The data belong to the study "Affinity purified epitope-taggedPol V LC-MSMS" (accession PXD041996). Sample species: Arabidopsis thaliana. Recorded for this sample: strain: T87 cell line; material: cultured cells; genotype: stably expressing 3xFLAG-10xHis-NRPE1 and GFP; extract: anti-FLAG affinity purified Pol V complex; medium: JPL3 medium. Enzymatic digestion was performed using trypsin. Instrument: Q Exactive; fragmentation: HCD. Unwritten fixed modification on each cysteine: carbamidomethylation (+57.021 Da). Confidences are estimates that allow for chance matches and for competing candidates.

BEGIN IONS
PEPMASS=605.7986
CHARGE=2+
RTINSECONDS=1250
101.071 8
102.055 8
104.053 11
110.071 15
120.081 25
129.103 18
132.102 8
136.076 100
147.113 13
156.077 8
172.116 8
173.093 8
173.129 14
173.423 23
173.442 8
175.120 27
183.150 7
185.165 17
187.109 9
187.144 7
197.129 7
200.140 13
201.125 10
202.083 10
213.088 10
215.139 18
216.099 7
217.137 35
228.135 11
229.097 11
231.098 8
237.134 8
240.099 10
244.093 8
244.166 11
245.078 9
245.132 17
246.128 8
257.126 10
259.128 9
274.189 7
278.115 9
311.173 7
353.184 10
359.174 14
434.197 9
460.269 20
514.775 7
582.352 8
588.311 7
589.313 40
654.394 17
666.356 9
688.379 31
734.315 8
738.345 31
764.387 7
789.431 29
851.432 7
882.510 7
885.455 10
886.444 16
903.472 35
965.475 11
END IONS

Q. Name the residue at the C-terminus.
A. Arginine (R)

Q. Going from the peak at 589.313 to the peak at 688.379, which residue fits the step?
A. The separation is 99.066, consistent with valine (V) at residue mass 99.068.

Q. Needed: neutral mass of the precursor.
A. 1209.583 Da [(m/z − 1.00728) × 2].

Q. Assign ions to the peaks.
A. 175.120 y1 +R, 274.189 y2 +V, 460.269 y3 +W, 589.313 y4 +E, 688.379 y5 +V, 789.431 y6 +T, 903.472 y7 +N, 885.455 y7-H2O, 886.444 y7-NH3, 102.055 imm E, 136.076 imm Y

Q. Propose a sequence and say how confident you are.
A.
1. SGYNTVEWVR | 0.99

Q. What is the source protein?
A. AP-2 complex subunit mu (AP2M, O23140), residues 417 to 426.